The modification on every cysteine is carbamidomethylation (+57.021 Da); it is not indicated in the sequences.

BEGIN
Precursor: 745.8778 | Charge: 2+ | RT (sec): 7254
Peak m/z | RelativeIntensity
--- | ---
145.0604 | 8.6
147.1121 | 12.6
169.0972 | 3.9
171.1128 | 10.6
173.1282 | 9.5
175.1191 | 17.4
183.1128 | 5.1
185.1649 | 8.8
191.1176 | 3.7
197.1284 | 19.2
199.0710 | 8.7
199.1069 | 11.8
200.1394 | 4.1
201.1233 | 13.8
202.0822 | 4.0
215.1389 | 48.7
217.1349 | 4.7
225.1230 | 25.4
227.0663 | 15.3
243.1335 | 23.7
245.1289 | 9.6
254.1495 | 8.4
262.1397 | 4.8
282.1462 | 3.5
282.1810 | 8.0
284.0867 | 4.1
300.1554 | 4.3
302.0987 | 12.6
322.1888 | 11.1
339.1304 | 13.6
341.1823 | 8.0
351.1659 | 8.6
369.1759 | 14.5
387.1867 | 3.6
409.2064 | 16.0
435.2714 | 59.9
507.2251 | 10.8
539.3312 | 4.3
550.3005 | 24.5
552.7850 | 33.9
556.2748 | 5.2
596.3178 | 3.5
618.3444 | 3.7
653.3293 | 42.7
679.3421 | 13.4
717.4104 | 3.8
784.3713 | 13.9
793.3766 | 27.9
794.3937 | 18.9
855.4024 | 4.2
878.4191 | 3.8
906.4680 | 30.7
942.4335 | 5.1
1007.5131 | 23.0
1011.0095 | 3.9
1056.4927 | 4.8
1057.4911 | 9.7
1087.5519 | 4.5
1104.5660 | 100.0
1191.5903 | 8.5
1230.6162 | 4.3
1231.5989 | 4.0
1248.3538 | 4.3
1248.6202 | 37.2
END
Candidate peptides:
1. ELGSPTLNEN(deam)LFR (99%)
Elemental formula: C65H103N17O23
Monoisotopic mass: 1489.7413 Da
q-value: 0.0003
Protein: DNA-directed RNA polymerase subunit alpha (rpoA, Q6MJ36)
Residues: 247-259
Neutral mass: 1489.741 Da
Residues the ladder does not order: E1-L2
Peak identities:
175.12,y1
322.19,y2
435.27,y3
550.30,y4
679.34,y5
793.38,y6
906.47,y7
1007.51,y8
1104.57,y9
552.79,y9++
1191.59,y10
1248.62,y11
243.13,b2
300.16,b3
387.19,b4
1056.49,b10
1087.55,y9-NH3
1230.62,y11-H2O
1231.60,y11-NH3
225.12,b2-H2O
282.15,b3-H2O
369.18,b4-H2O
794.39,b8-H2O
215.14,a2
145.06,int. GS
171.11,int. LG
199.11,int. PT

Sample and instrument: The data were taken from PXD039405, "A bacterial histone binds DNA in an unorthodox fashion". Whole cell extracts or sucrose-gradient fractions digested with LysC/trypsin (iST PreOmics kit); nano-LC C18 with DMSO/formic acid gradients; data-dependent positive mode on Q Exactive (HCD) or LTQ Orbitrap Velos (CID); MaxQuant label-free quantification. Sample conditions: organism: Bdellovibrio bacteriovorus; material: cells; extract: whole cell extract; method: Q Exactive, HCD, 120 min gradient. The protein sample was treated with trypsin for digestion. Fragmentation was done with HCD.